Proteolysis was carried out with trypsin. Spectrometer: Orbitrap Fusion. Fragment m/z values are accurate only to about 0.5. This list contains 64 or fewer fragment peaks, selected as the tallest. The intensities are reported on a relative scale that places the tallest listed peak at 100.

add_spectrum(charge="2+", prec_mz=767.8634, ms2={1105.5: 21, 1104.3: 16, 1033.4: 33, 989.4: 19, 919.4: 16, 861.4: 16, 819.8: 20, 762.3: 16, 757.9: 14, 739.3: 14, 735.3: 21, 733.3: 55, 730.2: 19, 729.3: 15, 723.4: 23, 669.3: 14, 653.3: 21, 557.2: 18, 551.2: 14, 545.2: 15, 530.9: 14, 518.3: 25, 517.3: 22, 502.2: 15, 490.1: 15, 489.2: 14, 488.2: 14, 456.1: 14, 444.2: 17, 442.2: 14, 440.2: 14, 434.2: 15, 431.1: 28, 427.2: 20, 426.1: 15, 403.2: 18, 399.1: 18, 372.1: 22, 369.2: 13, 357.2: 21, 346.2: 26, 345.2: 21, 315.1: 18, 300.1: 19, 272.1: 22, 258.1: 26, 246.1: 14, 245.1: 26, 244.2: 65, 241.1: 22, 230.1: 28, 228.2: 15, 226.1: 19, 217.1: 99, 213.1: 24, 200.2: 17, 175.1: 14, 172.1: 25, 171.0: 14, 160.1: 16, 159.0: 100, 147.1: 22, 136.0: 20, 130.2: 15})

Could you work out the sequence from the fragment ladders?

Precursor m/z 767.8634, charge 2+, neutral mass 1533.712 Da.

The y-ion series, read from the C-terminus, with a start of 19.018 (water plus a proton):
y1 147.1: +128.1 = K/Q
y2 244.2: +97.1 = P
y3 357.2: +113.0 = L/I
y4 517.3: +160.1 = C(+57.02)
y6 733.3: +216.0 = a gap that fits D + T, or E + S (order open)
y7 919.4: +186.1 = W
y8 1033.4: +114.0 = N
y9 1104.3: +70.9 = A
MH+ minus the last y ion: 430.4 = residues not identified by this step

b series, read from the N-terminus, starting from a proton (1.007):
b2 245.1: +244.1 = a gap that fits D + E, or F + P, or L/I + M, or M(+15.99) + P (order open)
b3 431.1: +186.0 = W
b4 502.2: +71.1 = A

These singly charged ions give only part of the sequence: {244.1}WANW{216.0}C(+57.02)LP(K/Q). Any L could be I.

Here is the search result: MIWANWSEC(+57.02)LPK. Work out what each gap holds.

244.1 Da is MI, whose residues add up to 244.125.
216.0 Da is SE, whose residues add up to 216.075.
Peptide mass: 1533.711 Da (calculated).

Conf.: almost certain
Assigned peaks: y_1 147.1; y_2 244.2; y_3 357.2; y_4 517.3; y_6 733.3; y_7 919.4; y_8 1033.4; y_9 1104.3; b_2 245.1; b_3 431.1; b_4 502.2; y_2-H2O 226.1; a_2 217.1; a_3 403.2; a_7 861.4; W immonium 159.0